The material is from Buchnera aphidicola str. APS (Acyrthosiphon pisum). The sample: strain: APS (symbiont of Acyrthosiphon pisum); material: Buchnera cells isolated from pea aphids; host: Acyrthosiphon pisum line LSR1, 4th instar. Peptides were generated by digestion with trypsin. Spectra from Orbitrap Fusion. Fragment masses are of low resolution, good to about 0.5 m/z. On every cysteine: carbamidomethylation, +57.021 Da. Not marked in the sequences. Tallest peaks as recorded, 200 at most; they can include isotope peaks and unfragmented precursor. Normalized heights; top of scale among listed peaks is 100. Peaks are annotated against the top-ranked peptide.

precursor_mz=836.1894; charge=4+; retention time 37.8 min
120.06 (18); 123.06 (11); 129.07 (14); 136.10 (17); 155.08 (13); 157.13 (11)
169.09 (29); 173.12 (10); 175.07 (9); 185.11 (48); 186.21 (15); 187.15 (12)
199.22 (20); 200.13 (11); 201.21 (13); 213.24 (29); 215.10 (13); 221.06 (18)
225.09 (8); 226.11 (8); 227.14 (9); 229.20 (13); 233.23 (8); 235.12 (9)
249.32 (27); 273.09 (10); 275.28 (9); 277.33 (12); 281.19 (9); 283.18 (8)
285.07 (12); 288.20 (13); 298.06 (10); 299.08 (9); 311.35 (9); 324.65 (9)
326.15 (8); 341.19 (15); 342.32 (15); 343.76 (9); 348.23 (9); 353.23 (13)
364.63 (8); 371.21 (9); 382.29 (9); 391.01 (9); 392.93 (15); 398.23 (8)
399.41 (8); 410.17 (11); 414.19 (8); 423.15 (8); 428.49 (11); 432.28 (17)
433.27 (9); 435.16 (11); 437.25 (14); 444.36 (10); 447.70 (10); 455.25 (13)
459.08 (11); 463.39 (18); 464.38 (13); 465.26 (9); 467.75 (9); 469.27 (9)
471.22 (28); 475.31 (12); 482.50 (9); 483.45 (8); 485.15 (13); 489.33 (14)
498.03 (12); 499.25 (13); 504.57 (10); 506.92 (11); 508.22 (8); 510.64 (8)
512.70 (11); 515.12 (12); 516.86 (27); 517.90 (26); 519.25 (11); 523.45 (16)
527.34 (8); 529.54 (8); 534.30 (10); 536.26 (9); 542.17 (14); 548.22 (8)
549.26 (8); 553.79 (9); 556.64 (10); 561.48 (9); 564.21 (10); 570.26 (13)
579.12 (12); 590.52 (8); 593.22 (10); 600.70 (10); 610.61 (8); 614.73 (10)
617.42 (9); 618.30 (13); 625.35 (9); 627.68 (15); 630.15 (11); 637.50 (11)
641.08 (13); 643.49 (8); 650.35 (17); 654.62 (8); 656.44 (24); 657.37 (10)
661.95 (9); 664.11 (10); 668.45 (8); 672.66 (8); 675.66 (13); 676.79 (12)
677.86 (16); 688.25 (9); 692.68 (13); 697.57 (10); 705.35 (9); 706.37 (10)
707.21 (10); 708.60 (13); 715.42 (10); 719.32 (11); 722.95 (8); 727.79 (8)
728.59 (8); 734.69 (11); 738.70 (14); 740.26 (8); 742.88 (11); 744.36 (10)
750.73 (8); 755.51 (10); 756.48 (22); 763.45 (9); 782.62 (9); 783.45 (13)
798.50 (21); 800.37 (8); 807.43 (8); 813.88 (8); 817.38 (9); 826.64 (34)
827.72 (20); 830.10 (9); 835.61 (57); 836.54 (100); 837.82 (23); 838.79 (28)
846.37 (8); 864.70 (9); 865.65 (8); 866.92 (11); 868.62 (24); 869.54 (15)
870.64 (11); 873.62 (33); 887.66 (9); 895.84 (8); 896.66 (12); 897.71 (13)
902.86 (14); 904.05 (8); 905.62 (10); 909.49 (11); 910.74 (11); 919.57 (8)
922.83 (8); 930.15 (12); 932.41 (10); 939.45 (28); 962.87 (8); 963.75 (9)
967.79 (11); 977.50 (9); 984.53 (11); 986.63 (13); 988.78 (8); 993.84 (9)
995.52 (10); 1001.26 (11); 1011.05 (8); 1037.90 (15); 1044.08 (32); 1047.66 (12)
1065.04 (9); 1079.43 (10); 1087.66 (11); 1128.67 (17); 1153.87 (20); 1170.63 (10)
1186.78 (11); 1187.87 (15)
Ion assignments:
* 136.10 = Imm-Y
* 213.24 = b2
* 527.34 = b5
* 656.44 = y6 or b6
* 755.51 = y7
* 756.48 = y14(2+)
* 868.62 = y8
* 869.54 = y8+i
* 873.62 = y16(2+)
* 930.15 = y17(2+)
* 939.45 = y26(3+)
* 984.53 = b9
* 986.63 = y18(2+)
* 1044.08 = y29(3+)
* 1153.87 = y11
Hits:
* VLENAEGDRTTPSIIAYTQEGEVLVGQPAKR, 99%
PTMs: none | Chemical formula: C144H237N41O50 | Monoisotopic mass: 3340.7263 Da | Intensity explained: 11% | From protein: Chaperone protein DnaK (dnaK, O32464) | Residues: 26-56 | Neutral mass: 3340.728 Da